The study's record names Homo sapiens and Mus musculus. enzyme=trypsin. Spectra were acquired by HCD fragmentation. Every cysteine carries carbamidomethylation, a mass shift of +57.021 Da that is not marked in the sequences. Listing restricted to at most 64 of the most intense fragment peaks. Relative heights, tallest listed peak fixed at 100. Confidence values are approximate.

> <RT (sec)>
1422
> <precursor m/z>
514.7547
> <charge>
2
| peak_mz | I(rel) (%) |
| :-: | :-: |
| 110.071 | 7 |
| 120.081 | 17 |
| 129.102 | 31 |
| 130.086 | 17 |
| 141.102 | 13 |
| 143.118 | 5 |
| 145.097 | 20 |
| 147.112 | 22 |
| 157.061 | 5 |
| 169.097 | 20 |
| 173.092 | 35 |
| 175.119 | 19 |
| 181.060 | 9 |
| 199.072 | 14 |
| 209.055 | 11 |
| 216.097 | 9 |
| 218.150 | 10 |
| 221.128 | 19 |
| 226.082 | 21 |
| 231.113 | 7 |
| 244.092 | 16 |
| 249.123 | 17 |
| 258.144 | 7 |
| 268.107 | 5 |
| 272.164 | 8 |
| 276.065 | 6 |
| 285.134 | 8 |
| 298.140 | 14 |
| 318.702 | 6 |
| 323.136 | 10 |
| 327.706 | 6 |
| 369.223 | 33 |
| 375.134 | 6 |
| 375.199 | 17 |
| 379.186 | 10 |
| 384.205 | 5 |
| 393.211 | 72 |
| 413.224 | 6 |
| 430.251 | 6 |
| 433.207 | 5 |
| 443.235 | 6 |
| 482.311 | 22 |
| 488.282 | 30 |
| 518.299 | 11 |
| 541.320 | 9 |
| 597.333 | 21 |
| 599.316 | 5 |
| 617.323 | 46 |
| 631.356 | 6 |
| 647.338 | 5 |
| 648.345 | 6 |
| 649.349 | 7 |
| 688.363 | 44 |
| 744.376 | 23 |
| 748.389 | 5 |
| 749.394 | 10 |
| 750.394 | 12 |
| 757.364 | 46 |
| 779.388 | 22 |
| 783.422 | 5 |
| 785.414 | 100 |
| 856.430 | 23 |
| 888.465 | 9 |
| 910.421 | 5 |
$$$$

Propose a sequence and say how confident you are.
ENPAELAER - firm, 99%

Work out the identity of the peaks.
785.414 y7
393.211 y7^2
617.323 y5
688.363 y6
488.282 y4
226.082 b2-H2O
175.119 y1
375.199 y3
244.092 b2
298.140 internal PAE
323.136 b3-H2O
216.097 a2
384.205 y7-H2O^2
599.316 y5-H2O
Probable second peptide in the scan: TAVCDIPPR (2+), giving b2 173.092, y3 369.223, y4 482.311, y5 597.333, y6 757.364, y7 856.430